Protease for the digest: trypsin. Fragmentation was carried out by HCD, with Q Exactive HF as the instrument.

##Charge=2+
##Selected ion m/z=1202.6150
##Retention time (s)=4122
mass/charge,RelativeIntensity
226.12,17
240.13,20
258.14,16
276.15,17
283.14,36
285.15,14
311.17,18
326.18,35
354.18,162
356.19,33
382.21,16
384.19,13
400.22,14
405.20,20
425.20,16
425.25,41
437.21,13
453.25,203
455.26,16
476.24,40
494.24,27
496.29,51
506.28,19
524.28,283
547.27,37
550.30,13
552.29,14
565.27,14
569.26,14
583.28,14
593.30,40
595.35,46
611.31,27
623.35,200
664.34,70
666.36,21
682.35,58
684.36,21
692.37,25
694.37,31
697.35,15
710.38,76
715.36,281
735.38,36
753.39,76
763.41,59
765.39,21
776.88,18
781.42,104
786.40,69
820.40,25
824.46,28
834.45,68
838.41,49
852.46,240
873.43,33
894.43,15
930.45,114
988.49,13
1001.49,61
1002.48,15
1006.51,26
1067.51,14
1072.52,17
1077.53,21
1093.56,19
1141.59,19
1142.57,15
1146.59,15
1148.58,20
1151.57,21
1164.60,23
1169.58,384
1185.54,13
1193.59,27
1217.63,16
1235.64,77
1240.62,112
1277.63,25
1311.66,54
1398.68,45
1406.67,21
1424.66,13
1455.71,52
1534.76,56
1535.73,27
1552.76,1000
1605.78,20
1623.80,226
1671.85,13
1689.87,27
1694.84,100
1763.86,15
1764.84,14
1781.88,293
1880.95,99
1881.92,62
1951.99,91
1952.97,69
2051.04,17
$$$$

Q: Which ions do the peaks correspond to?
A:
  276.15 y2 +EK
  405.20 y3 +E
  476.24 y4 +A
  547.27 y5 +A
  715.36 y7 +PA
  786.40 y8 +A
  873.43 y9 +S
  930.45 y10 +G
  1001.49 y11 +A
  1072.52 y12 +A
  1169.58 y13 +P
  1240.62 y14 +A
  1311.66 y15 +A
  1398.68 y16 +S
  1455.71 y17 +G
  1552.76 y18 +P
  776.88 y18++
  1623.80 y19 +A
  1694.84 y20 +A
  1781.88 y21 +S
  1880.95 y22 +V
  1951.99 y23 +A
  2051.04 y24 +V
  226.12 b3 +PAG
  283.14 b4 +G
  354.18 b5 +A
  453.25 b6 +V
  524.28 b7 +A
  623.35 b8 +V
  710.38 b9 +S
  781.42 b10 +A
  852.46 b11 +A
  1093.56 b14 +PGS
  1164.60 b15 +A
  1235.64 b16 +A
  1689.87 b22
  258.14 y2-H2O
  697.35 y7-H2O
  1151.57 y13-H2O
  1534.76 y18-H2O
  1535.73 y18-NH3
  1605.78 y19-H2O
  1763.86 y21-H2O
  1764.84 y21-NH3
  506.28 b7-H2O
  692.37 b9-H2O
  763.41 b10-H2O
  834.45 b11-H2O
  1146.59 b15-H2O
  1217.63 b16-H2O
  1671.85 b22-H2O
  326.18 a5
  425.25 a6
  824.46 a11
  1193.59 precursor-H2O++
  240.13 int(AAP)
  285.15 int(GGAV)
  311.17 int(AAPA)
  384.19 int(PGSAA)
  569.26 int(PAAAEE)

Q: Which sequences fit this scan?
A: PAGGAVAVSAAPGSAAPAAGSAPAAAEEK
Match confidence: 0.99
Alternative assignments: none close